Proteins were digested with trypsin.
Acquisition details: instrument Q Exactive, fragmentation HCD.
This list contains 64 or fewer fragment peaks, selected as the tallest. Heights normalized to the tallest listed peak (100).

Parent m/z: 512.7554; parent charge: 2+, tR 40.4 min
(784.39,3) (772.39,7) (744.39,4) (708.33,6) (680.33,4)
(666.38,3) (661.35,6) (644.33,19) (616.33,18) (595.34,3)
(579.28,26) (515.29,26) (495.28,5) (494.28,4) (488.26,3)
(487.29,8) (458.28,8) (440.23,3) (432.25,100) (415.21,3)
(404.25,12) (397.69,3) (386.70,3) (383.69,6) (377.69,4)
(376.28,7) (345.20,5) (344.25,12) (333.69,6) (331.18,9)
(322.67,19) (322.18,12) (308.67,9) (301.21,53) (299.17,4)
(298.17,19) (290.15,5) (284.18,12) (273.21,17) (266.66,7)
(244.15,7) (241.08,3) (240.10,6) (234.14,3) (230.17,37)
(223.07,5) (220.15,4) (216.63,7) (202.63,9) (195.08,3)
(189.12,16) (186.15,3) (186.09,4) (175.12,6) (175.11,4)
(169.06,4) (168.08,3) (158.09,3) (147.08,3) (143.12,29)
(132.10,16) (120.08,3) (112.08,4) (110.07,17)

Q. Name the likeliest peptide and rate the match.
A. (tmt)-AMM(ox)EQGI, firm, 99%

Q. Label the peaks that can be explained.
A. y1 at 132.10, y2 at 189.12, tag ion at 230.17, a1 at 273.21, y3-18 at 299.17, b1 at 301.21, a2 at 404.25, b2 at 432.25, b3-64 at 515.29, b3 at 579.28, b4-64 at 644.33, a4 at 680.33, b4 at 708.33, b5-64 at 772.39

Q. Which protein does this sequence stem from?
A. argininosuccinate synthase (KIW84_054050, A0A9D4WWL8, Pisum sativum), residues 474 to 480.

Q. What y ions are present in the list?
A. y1 and y2.